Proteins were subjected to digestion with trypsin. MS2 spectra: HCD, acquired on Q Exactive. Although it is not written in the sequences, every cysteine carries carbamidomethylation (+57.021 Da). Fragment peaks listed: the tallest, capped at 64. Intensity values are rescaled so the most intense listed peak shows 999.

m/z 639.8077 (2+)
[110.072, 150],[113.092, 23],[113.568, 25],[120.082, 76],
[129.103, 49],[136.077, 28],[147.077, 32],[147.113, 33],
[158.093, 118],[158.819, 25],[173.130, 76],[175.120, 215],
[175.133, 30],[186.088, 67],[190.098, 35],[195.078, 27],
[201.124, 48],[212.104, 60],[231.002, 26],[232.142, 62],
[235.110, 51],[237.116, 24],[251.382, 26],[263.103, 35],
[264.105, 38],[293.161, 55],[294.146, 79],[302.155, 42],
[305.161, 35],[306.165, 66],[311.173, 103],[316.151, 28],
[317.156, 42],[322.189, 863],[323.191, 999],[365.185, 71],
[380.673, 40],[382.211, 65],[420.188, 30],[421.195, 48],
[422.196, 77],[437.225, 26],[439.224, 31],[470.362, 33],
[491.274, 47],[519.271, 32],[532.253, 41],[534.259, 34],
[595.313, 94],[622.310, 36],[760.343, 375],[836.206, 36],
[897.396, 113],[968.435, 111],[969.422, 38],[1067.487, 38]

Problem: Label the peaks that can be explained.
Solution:
ion	m/z
y1 +R	175.120
y2 +G	232.142
y6	532.253
y8 +PM	760.343
y8++	380.673
y9 +H	897.396
y10 +A	968.435
y11++ +V	534.259
b2 +NP	212.104
b3 +V	311.173
b4 +A	382.211
b5 +H	519.271
y1-NH3	158.093
b2-NH3	195.078
b3-H2O	293.161
b3-NH3	294.146
b4-NH3	365.185
a5	491.274
imm(H)	110.072

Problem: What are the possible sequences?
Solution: NPVAHPMGGGEGR, near certain, 99%

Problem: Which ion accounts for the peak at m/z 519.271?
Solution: m/z 519.271 represents b5, namely the first 5 residues (NPVAH), charge 1+.

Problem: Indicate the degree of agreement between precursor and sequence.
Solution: theoretical_mz=639.8040; error=+5.7 ppm.

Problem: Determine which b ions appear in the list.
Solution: b2, b3, b4 and b5.